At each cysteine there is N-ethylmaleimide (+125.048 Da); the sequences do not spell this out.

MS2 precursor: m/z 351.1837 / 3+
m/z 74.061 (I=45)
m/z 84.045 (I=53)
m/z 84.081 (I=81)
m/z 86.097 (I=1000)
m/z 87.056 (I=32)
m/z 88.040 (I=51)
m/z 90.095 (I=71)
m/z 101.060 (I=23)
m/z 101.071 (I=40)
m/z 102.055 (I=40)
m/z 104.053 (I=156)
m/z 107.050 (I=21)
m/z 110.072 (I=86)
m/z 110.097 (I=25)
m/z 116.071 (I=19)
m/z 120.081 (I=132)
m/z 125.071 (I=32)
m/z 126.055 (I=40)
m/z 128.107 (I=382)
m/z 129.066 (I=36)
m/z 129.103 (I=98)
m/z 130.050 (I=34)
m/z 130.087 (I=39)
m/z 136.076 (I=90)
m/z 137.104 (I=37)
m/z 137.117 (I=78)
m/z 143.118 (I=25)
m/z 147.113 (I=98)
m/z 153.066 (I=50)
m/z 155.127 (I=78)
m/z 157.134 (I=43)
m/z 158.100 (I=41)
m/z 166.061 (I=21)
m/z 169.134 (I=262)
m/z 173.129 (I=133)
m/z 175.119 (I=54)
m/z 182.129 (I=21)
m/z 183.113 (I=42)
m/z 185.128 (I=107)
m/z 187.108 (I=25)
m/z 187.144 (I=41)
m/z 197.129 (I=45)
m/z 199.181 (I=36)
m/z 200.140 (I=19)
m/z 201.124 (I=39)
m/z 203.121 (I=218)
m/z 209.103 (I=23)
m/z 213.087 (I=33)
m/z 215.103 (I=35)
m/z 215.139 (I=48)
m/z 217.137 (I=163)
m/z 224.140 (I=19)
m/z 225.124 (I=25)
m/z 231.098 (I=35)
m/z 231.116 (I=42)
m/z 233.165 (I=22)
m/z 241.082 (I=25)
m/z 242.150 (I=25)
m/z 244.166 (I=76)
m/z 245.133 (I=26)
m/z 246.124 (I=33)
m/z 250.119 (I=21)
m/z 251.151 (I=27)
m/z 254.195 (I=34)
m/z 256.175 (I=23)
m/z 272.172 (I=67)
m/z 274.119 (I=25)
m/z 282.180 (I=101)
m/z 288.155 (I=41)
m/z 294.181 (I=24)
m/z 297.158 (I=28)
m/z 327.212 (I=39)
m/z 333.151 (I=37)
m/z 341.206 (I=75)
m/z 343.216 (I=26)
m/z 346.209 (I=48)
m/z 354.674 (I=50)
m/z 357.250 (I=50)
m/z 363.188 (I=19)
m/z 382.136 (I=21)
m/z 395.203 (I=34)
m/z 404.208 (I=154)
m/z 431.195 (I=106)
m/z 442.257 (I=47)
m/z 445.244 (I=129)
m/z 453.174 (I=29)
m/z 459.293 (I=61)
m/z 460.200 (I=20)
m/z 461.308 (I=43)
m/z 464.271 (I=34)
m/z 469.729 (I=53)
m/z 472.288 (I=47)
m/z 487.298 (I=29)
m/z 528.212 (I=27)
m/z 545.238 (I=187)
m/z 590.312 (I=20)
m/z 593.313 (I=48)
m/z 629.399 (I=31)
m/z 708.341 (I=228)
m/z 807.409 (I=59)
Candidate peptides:
1) LMVDEHATK(+8.01), 0.99
Mods: a heavy SILAC label on K9 | Formula: C38[13C]6H74N10[15N]2O15S | Precursor error: +3.2 ppm | Intensity explained: 38% | Bonds covered: 8 of 8 | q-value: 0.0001 | Protein match: Splicing factor 3A subunit 3 (noi, O46106) | Neutral mass: 1050.529 Da | Order not fixed by the main ion series: none
Marked peaks: T immonium = 74.061, E-H2O immonium = 84.045, L/I immonium = 86.097, D immonium = 88.040, E immonium = 102.055, M immonium = 104.053, H immonium = 110.072, y1-H2O = 137.117, y1 = 155.127, a2 = 217.137, b2 = 245.133, y2 = 256.175, y5-H2O^2 = 288.155, y5^2 = 297.158, y3 = 327.212, y6^2 = 354.674, internal DEH = 382.136, y7-H2O^2 = 395.203, y7^2 = 404.208, internal DEHA = 453.174, y4 = 464.271, y8^2 = 469.729, y5 = 593.313, y6 = 708.341, y7 = 807.409

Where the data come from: Taxonomy: Drosophila melanogaster. Conditions of this sample: strain: S2R+; material: cells; silac mix: Hakai knockdown (heavy) vs lacZ control knockdown (light), forward. Cleaved with trypsin. Instrument used: Q Exactive Plus. Fragmentation used: HCD.